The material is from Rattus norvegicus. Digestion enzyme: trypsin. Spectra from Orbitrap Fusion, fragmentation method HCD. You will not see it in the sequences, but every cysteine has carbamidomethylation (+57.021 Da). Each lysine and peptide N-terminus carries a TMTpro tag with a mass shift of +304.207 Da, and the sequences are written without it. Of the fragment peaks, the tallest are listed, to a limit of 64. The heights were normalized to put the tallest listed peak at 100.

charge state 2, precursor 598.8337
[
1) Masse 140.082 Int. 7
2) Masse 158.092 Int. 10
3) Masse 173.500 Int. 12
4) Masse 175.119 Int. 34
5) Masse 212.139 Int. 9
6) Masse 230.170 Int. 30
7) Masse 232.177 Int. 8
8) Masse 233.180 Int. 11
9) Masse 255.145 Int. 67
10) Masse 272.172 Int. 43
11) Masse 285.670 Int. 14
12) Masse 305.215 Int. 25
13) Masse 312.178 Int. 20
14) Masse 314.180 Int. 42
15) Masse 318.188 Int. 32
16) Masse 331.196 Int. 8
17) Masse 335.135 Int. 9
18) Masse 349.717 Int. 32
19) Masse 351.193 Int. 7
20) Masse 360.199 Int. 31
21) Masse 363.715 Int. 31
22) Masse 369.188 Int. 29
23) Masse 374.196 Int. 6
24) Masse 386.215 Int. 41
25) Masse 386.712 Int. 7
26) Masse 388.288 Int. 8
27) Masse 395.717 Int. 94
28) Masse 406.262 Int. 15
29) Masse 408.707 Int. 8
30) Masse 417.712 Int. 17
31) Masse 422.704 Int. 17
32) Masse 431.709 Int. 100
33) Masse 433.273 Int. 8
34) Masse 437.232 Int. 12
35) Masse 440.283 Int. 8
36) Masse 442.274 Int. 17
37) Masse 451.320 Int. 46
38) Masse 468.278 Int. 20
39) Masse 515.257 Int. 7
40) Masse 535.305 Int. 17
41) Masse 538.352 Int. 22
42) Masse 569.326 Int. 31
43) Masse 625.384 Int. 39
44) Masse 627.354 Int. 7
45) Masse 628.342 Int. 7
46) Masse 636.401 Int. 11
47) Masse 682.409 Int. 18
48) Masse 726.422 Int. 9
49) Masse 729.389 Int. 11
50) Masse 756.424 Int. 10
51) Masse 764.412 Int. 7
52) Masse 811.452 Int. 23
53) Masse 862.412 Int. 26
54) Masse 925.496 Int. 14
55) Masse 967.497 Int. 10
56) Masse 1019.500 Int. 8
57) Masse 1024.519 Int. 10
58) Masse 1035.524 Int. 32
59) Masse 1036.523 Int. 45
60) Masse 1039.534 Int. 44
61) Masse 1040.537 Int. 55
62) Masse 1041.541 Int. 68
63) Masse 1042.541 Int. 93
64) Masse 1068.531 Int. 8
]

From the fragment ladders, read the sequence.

The precursor m/z of 598.8337 at charge 2+ translates to a neutral mass of 1195.653 Da.

The y ions, taken from the C-terminus, build up from water plus a proton (19.018):
y1 175.119: +156.101 = R
y2 272.172: +97.053 = P
y3 386.215: +114.043 = N
y4 515.257: +129.042 = E
y5 628.342: +113.085 = L/I
y6 729.389: +101.047 = T
From the last y ion to the whole peptide (MH+): 467.27 = Y with the terminal +304.21

Start at 1.007 (a proton) and follow the b series from the N-terminus:
b1 468.278: +467.271 = Y with the terminal +304.21
b2 569.326: +101.048 = T
b3 682.409: +113.083 = L/I
b4 811.452: +129.043 = E
b5 925.496: +114.044 = N
Difference between MH+ less water and the last b ion: 253.15 = perhaps P + R (order unknown)

The sequence assigned to this spectrum is YTIENPR, and its computed mass is 1195.652 Da. Note that the steps do not separate L from I.

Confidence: 99%
Explained peaks: 158.092 -> y1-NH3, 175.119 -> y1, 255.145 -> y2-NH3, 272.172 -> y2, 305.215 -> intact tag, 369.188 -> y3-NH3, 386.215 -> y3, 440.283 -> a1, 468.278 -> b1, 515.257 -> y4, 569.326 -> b2, 628.342 -> y5, 682.409 -> b3, 729.389 -> y6, 811.452 -> b4, 925.496 -> b5